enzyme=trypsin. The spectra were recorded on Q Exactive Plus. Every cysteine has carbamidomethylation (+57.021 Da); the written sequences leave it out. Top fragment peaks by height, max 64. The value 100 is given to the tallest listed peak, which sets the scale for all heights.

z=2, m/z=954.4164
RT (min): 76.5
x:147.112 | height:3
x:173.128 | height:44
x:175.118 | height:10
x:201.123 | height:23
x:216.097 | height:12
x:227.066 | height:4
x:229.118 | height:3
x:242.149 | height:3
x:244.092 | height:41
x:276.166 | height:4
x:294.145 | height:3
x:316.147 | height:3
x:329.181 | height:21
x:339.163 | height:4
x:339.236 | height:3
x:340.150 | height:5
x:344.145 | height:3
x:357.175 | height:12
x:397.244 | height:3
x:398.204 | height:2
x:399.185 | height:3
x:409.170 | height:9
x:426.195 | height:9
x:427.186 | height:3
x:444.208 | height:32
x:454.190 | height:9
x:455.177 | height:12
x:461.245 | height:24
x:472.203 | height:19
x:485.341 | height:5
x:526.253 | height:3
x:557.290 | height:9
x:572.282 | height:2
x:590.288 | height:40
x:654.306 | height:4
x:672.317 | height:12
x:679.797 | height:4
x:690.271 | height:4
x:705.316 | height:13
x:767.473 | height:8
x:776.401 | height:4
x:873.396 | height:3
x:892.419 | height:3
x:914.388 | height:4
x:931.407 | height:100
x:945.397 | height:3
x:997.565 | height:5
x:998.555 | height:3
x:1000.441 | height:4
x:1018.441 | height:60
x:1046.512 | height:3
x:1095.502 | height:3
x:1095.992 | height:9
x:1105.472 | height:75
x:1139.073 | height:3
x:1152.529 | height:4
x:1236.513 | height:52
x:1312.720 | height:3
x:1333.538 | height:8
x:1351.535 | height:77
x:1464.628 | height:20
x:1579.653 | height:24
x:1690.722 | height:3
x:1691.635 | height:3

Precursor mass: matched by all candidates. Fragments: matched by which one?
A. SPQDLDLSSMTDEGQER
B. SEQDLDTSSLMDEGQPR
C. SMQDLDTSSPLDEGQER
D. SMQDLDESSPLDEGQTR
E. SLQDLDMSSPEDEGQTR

E fits best. b and y ions with a match: 1 for A, 1 for B, 2 for C, 6 for D and 17 for E.

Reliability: 0.99
Assignments:
175.118  y(1)
276.166  y(2)
461.245  y(4)
590.288  y(5)
705.316  y(6)
931.407  y(8)
1018.441  y(9)
1105.472  y(10)
1236.513  y(11)
1351.535  y(12)
1464.628  y(13)
1579.653  y(14)
201.123  b(2)
329.181  b(3)
444.208  b(4)
557.290  b(5)
672.317  b(6)
572.282  y(5)-H2O
914.388  y(8)-NH3
1333.538  y(12)-H2O
426.195  b(4)-H2O
427.186  b(4)-NH3
654.306  b(6)-H2O
173.128  a(2)
216.097  internal-QD-CO
229.118  internal-DL
242.149  internal-LQ
244.092  internal-QD
344.145  internal-DLD
357.175  internal-LQD
472.203  internal-QDLD